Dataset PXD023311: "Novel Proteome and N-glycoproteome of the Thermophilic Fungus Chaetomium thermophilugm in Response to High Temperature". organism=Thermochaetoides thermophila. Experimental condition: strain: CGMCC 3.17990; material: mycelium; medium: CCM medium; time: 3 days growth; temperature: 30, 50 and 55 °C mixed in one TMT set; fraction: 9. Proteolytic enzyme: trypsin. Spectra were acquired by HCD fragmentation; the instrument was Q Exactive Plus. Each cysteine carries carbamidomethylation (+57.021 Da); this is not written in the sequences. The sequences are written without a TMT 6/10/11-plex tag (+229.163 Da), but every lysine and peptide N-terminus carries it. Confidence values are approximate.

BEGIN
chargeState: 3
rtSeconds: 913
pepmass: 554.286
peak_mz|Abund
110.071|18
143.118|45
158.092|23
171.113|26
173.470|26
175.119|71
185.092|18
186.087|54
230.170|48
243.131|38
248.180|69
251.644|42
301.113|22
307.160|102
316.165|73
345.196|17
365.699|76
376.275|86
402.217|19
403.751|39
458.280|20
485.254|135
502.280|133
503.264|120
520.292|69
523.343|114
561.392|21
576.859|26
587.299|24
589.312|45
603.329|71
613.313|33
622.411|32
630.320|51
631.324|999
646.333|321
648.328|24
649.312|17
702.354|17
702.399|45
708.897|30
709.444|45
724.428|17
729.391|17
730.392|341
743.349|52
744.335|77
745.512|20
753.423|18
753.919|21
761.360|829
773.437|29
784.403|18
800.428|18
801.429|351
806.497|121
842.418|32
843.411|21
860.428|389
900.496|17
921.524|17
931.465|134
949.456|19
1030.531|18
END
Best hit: DGTQVAVN[+0.9840]GSPMVR
Probability correct: 0.99
Modified residues: deamidation on N8
Explained intensity: 78%
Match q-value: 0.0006
Organism: Chaetomium thermophilum
Observed mass: 1659.836 Da
Stretches of unproven order: P11-V13
Identified fragments: 631.32: b4 | 761.36: y7 | 860.43: y8 | 801.43: b6 | 730.39: b5 | 646.33: y6 | 485.25: b3-H2O | 931.47: y9 | 502.28: y4 | 503.26: b3 | 744.34: y7-NH3 | 603.33: a4 | 175.12: y1 | 743.35: y7-H2O | 630.32: y12++ | 230.17: whole tag | 702.40: a5 | 143.12: int(VA-CO) | 589.31: y5 | 251.64: y4++ | 243.13: y4-NH3++ | 613.31: b4-H2O | 842.42: y8-H2O | 773.44: a6 | 171.11: int(VA) | 158.09: y1-NH3 | 402.22: b2 | 185.09: int(SP) | 784.40: b6-NH3 | 1030.53: y10 | 345.20: b1 | 900.50: b7